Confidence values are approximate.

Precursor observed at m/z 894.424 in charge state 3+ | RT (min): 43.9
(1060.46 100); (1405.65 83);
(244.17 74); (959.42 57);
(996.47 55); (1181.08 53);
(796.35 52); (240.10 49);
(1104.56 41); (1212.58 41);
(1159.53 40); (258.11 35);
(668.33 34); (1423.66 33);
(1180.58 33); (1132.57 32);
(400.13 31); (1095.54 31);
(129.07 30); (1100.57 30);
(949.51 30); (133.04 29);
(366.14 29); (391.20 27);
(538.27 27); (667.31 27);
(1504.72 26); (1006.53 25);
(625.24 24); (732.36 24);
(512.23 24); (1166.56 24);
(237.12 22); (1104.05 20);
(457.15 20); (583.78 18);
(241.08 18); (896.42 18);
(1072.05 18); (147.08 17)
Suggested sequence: EQC(+57.02)GPALRPIEGDVVTYEEFM(+15.99)PK
Assignment confidence: near certain
Other candidates: none in contention
Modifications: carbamidomethylation on C3 and oxidation on M21
Chemical formula: C117H181N29O39S2
Calculated monoisotopic mass: 2680.2513 Da
Matched intensity: 82%
Cleavages seen: 12 of 22
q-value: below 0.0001
Peak annotations: 133.04 (imm(C(cam))), 240.10 (b2-H2O), 241.08 (b2-NH3), 244.17 (y2), 258.11 (b2), 391.20 (y3), 400.13 (b3-H2O), 457.15 (b4-H2O), 512.23 (int PIEGD), 538.27 (y4), 625.24 (b6-H2O), 667.31 (y5), 732.36 (y6-CH4SO), 796.35 (y6), 959.42 (y7), 996.47 (y8-CH4SO), 1060.46 (y8), 1072.05 (y19-CH4SO++), 1095.54 (y19-NH3++), 1100.57 (y20-CH4SO++), 1104.05 (y19++), 1104.56 (b10-H2O), 1132.57 (y20++), 1159.53 (y9), 1180.58 (y21-CH4SO++), 1181.08 (y21-CH4SO++ 13C), 1212.58 (y21++), 1405.65 (b13-H2O), 1423.66 (b13), 1504.72 (b14-H2O)

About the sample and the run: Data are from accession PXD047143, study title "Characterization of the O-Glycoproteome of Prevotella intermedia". The sample was prepared from Prevotella intermedia ATCC 25611 = DSM 20706. Sample conditions: strain: ATCC 25611. The peptides come from proteins digested with trypsin. Acquisition instrument: Orbitrap Fusion Lumos.